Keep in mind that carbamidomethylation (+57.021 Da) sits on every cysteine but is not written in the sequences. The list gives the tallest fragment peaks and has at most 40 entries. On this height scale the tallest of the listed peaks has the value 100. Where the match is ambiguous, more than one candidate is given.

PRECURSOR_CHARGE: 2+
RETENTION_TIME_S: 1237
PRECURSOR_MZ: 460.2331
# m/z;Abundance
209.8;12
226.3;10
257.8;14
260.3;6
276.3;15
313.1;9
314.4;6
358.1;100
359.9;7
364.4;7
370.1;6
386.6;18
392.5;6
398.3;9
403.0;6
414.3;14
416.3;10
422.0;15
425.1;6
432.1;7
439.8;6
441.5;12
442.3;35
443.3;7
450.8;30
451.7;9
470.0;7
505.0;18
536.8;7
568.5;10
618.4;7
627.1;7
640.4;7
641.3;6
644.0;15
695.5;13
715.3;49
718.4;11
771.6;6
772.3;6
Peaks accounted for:
y4 505.0
y6 715.3
y6²⁺ 358.1
y7 772.3
y7²⁺ 386.6
b6 644.0
b6-NH3 627.1
precursor-H2O²⁺ 450.8
Candidates, best first:
* FGPLNDEK [99%]
PTMs: none; Elemental formula: C41H62N10O14; Calculated mass: 918.4447 Da; Bond coverage: 4 of 7; Residues whose order the peaks leave open: P3-L4, N5-D6, E7-K8

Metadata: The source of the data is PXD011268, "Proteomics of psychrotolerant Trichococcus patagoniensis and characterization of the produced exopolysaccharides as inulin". This one is from Trichococcus patagoniensis. Cells lysed by French press; 40 µg protein run briefly on SDS gel, Coomassie stained, reduced and carbamidomethylated, cut into 4 slices, in-gel trypsin digestion; nanoLC–LTQ-Orbitrap XL MS/MS. The enzyme used for digestion was trypsin. Frag. method: CID. The fragment scans are low resolution (about ±0.5 m/z).